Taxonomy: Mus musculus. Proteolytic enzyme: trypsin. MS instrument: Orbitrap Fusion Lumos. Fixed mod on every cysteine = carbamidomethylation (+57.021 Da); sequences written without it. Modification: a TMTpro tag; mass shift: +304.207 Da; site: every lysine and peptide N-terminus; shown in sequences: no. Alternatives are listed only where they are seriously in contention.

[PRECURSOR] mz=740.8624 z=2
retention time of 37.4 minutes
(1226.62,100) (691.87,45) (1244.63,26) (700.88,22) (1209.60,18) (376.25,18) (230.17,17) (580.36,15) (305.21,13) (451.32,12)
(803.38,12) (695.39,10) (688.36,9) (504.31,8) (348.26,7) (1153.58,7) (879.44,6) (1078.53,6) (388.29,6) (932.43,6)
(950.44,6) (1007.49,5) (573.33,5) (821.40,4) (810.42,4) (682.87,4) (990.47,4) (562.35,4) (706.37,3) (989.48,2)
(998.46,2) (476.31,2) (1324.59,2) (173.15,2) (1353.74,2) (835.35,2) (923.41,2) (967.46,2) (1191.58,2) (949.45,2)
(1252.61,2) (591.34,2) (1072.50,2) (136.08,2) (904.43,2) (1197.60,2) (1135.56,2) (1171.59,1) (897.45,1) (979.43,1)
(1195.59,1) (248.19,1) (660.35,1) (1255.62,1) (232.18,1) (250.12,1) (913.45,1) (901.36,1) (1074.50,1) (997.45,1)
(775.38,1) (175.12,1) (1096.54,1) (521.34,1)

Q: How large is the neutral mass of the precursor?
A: Mass (neutral) 1479.710 Da, computed as (m/z − 1.00728) × 2.

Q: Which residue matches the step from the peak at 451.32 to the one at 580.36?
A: For a gap of 129.04, the match is glutamate (E), with residue mass 129.04.

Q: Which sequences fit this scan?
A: AQS(ph)DDEK
Probability: 99%

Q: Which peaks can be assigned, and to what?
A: 305.21 (cleaved tag) | 348.26 (a1) | 376.25 (b1) | 451.32 (y1) | 476.31 (a2) | 504.31 (b2) | 562.35 (y2-H2O) | 573.33 (b3-H3PO4) | 580.36 (y2) | 688.36 (b4-H3PO4) | 691.87 (p-H3PO4++) | 695.39 (y3) | 803.38 (b5-H3PO4) | 810.42 (y4) | 879.44 (y5-H3PO4) | 901.36 (b5) | 932.43 (b6-H3PO4) | 1007.49 (y6-H3PO4)